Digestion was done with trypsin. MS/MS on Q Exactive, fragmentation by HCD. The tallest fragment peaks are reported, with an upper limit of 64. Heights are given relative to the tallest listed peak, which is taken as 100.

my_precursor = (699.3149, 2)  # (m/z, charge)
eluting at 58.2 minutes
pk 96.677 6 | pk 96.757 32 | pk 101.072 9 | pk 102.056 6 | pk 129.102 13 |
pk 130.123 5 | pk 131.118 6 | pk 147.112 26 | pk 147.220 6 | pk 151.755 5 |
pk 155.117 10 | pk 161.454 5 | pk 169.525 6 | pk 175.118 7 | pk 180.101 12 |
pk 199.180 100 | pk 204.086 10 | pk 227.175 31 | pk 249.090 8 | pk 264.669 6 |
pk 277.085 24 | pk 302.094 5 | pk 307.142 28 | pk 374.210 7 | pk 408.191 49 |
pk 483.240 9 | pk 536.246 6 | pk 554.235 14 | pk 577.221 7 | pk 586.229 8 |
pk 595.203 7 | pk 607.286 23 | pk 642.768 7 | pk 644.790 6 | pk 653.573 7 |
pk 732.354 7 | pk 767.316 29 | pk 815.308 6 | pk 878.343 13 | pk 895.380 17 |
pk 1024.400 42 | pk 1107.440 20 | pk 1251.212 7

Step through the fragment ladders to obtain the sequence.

For the precursor at m/z 699.3149 in charge state 2+, the neutral mass is 1396.615 Da.

y-ion series, C-terminus onward, starting at 19.018 (water plus a proton):
y1 147.112: +128.094 = K
y2 307.142: +160.030 = C(+57.02)
y3 408.191: +101.049 = T
y4 536.246: +128.055 = Q
y5 607.286: +71.040 = A
y6 767.316: +160.030 = C(+57.02)
y7 895.380: +128.064 = Q
Delta mass, final y ion to intact peptide (MH+): 502.24 = an open gap

Here is the b series, read from the N-terminus and starting from a proton (1.007):
b2 227.175: +226.168 = possibly L/I + L/I
b3 374.210: +147.035 = M(+15.99)

b 374.210 plus y 895.380 differs from the neutral mass plus two protons by 129.04 = E

Together the steps give [226.168]M(+15.99)EQC(+57.02)AQTC(+57.02)K, with each open stretch written as its mass.

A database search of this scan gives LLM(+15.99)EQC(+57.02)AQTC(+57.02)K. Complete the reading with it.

- LL: calculated 226.168, observed 226.168
Its calculated mass is 1396.615 Da, and the precursor gives 1396.615.

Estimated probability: 0.99
Fragment ions: 101.072 -> Imm-Q; 102.056 -> Imm-E; 129.102 -> y1-H2O; 147.112 -> y1; 199.180 -> a2; 227.175 -> b2; 249.090 -> internal M(+15.99)E-CO; 277.085 -> internal M(+15.99)E; 307.142 -> y2; 374.210 -> b3; 408.191 -> y3; 536.246 -> y4; 577.221 -> y9-H2O^2; 586.229 -> y9^2; 607.286 -> y5; 642.768 -> y10^2; 767.316 -> y6; 878.343 -> y7-NH3; 895.380 -> y7